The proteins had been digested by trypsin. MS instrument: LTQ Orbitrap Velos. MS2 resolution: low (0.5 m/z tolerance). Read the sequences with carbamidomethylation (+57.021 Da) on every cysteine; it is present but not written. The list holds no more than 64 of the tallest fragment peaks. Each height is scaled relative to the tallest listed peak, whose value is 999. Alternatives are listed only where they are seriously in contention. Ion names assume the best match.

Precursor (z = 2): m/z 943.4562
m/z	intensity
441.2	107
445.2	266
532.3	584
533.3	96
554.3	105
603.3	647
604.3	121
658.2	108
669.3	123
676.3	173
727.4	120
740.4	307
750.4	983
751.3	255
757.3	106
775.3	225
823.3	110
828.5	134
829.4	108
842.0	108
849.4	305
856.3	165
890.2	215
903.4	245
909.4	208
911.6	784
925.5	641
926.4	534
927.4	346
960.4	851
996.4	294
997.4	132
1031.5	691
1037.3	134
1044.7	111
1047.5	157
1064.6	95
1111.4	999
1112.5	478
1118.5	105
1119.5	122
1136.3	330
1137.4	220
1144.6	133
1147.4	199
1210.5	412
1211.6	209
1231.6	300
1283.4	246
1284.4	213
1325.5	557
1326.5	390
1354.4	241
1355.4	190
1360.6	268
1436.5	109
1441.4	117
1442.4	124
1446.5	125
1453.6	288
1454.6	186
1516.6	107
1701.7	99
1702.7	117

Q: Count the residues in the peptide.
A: The peptide has 16 residues.

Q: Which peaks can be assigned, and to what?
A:
* 445.2 = y3 +FIR(+10.01)
* 532.3 = y4 +S
* 603.3 = y5 +A
* 750.4 = y6 +F
* 849.4 = y7 +V
* 996.4 = y8 +M(+15.99)
* 1111.4 = y9 +D
* 1210.5 = y10 +V
* 1325.5 = y11 +D
* 1453.6 = y12 +Q
* 727.4 = y12++
* 676.3 = b6
* 775.3 = b7 +V
* 890.2 = b8 +D
* 1037.3 = b9 +M(+15.99)
* 1136.3 = b10 +V
* 1283.4 = b11 +F
* 1354.4 = b12 +A
* 1441.4 = b13 +S
* 1701.7 = b15 +FI
* 658.2 = b6-H2O
* 757.3 = b7-H2O
* 1118.5 = b10-H2O
* 533.3 = y4 13C
* 604.3 = y5 13C
* 751.3 = y6 13C
* 997.4 = y8 13C
* 1112.5 = y9 13C
* 1137.4 = b10 13C
* 1211.6 = y10 13C
* 1284.4 = b11 13C
* 1326.5 = y11 13C
* 1355.4 = b12 13C
* 1442.4 = b13 13C
* 1454.6 = y12 13C
* 1702.7 = b15 13C

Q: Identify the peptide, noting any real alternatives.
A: FGVEQDVDM(+15.99)VFASFIR(+10.01) (firm, 99%)

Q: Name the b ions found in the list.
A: b6, b7, b8, b9, b10, b11, b12, b13 and b15.